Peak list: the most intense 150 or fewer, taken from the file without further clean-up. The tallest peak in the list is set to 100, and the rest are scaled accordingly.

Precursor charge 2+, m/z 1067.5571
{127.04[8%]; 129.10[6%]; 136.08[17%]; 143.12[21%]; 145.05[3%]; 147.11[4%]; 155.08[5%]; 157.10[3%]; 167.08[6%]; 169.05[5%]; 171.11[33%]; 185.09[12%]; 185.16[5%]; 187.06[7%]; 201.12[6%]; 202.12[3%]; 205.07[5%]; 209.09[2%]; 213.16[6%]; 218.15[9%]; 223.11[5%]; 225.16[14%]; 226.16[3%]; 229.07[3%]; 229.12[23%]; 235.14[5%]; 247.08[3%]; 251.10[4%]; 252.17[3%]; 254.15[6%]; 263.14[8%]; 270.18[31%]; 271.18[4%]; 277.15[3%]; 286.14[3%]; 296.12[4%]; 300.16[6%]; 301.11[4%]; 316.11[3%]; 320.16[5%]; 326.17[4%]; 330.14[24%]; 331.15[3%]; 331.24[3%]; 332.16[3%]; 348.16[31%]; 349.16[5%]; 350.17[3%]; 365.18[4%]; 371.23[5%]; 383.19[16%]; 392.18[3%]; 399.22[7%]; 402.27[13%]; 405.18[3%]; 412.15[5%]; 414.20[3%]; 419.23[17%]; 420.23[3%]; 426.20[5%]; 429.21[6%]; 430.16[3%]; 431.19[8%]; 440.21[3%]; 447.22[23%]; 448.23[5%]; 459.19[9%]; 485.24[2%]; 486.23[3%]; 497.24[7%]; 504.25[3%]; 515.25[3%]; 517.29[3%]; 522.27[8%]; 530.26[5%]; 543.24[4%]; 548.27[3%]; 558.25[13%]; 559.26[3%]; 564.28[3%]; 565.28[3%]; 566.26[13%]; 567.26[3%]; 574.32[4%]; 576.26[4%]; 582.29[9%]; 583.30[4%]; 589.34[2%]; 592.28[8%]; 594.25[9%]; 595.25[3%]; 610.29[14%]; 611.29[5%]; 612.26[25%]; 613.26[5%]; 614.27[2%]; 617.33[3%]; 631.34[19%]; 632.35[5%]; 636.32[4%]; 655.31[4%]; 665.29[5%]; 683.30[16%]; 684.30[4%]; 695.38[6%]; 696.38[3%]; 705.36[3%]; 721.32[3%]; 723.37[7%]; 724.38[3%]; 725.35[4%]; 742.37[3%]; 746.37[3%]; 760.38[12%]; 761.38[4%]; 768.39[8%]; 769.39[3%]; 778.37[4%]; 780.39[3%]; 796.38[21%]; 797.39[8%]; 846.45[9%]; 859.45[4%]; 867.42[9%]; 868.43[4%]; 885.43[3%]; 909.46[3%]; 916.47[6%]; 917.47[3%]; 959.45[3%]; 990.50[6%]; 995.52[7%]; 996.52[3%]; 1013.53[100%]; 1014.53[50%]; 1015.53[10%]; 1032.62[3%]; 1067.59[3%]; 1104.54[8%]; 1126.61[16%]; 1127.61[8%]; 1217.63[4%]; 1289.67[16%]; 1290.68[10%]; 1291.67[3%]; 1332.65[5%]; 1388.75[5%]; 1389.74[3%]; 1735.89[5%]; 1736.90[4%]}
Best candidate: GIVEPSYVYLPGVEGGDAIAK
Chance of being right: 99%
Mods: none
Molecular formula: C98H152N22O31
Backbone bonds with an ion: 16 of 20
Order not shown by the fragments: G1-I2, P5-Y7, A18-I19
Identified fragments: 147.11 is y1+, 218.15 is y2+, 402.27 is y4+, 517.29 is y5+, 574.32 is y6+, 631.34 is y7+, 760.38 is y8+, 859.45 is y9+, 916.47 is y10+, 1013.53 is y11+, 1126.61 is y12+, 1289.67 is y13+, 1388.75 is y14+, 1735.89 is y17+, 171.11 is b2+, 270.18 is b3+, 399.22 is b4+, 746.37 is b7+, 129.10 is y1-H2O+, 201.12 is y2-NH3+, 742.37 is y8-H2O+, 995.52 is y11-H2O+, 252.17 is b3-H2O+, 990.50 is b9-H2O+, 143.12 is a2+, 371.23 is a4+, 254.15 is int(PGV), 286.14 is int(GVE), 300.16 is int(DAI), 301.11 is int(GGDA), 326.17 is int(VEP), 330.14 is int(PSY-H2O), 332.16 is int(SYV-H2O), 348.16 is int(PSY), 350.17 is int(SYV), 383.19 is int(PGVE), 426.20 is int(YVY), 440.21 is int(PGVEG), 447.22 is int(PSYV), 497.24 is int(PGVEGG), 610.29 is int(PSYVY), 723.37 is int(PSYVYL), 136.08 is imm. Y, 271.18 is b3+ 13C, 331.15 is int(PSY-H2O) 13C, 349.16 is int(PSY) 13C, 448.23 is int(PSYV) 13C, 611.29 is int(PSYVY) 13C, 632.35 is y7+ 13C, 724.38 is int(PSYVYL) 13C, 761.38 is y8+ 13C, 917.47 is y10+ 13C, 996.52 is y11-H2O+ 13C, 1014.53 is y11+ 13C, 1015.53 is y11+ 13C2, 1127.61 is y12+ 13C, 1290.68 is y13+ 13C, 1291.67 is y13+ 13C2, 1389.74 is y14+ 13C, 1736.90 is y17+ 13C

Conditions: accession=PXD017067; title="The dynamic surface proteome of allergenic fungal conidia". Experimental condition: organism: Alternaria alternata; material: resting conidia. The enzyme used for digestion was trypsin. What were the spectra measured on? Q Exactive.